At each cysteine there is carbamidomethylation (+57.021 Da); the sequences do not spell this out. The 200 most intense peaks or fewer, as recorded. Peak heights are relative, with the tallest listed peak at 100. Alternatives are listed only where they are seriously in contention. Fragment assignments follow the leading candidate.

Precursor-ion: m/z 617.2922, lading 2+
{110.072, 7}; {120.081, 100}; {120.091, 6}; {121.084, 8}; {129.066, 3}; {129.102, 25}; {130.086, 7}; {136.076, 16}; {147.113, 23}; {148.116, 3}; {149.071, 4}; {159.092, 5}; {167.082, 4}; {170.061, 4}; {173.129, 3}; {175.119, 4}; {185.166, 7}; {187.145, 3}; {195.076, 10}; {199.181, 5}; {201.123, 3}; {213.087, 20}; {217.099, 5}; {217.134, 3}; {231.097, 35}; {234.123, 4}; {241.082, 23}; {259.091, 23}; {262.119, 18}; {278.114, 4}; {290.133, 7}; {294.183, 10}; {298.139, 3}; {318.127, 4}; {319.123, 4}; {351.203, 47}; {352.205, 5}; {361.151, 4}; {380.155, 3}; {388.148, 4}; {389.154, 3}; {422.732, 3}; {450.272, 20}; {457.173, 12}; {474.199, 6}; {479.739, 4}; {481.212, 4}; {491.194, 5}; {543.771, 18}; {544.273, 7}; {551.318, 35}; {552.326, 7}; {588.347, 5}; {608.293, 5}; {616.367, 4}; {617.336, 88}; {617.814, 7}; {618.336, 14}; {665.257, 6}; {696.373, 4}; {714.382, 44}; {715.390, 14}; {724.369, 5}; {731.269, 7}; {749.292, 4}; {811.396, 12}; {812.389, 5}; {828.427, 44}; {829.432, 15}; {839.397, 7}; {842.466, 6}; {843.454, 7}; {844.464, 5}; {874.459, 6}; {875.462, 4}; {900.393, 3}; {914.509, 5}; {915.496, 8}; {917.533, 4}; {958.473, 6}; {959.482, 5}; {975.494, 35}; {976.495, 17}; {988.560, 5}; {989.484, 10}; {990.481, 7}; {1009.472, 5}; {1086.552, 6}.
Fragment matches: 120.08 (F immonium), 121.08 (F immonium 13C), 129.10 (y1-H2O), 130.09 (y1-NH3), 136.08 (Y immonium), 147.11 (y1), 148.12 (y1 13C), 173.13 (int. TV-CO), 201.12 (int. TV), 231.10 (a2), 234.12 (int. FN-CO), 241.08 (b2-H2O), 259.09 (b2), 262.12 (int. FN), 278.11 (int. NY), 294.18 (y2), 351.20 (y3), 352.21 (y3 13C), 388.15 (b3-H2O), 450.27 (y4), 479.74 (y8-NH3++), 543.77 (y9-H2O++), 544.27 (y9-H2O++ 13C), 551.32 (y5), 552.33 (y5 13C), 608.29 (precursor-H2O++), 665.26 (b5-H2O), 696.37 (y6-H2O), 714.38 (y6), 715.39 (y6 13C), 811.40 (y7-NH3), 828.43 (y7), 829.43 (y7 13C), 958.47 (y8-NH3), 959.48 (y8-NH3 13C), 975.49 (y8), 976.50 (y8 13C)
Top hit: EEFNYTVGFK - 0.99
Modified residues: none
Calculated mass: 1232.5714 Da
Mass error: -1.2 ppm
Share of listed intensity explained: 64%
Bonds covered: 8 of 9
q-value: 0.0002
From protein: Amyloid beta A4 precursor protein-binding family B member 1-interacting protein (Apbb1ip, Q8R5A3)
Neutral mass: 1232.570 Da
Order taken from the database: none

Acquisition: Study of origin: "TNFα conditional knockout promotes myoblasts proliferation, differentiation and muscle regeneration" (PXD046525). The origin of the sample is Mus musculus. Experimental condition: material: primary myoblasts; genotype: floxed control (Tnf flox); time: 2 days differentiation; extract: cytoplasmic protein fraction. Enzyme: trypsin. Setup: Orbitrap Exploris 480, HCD.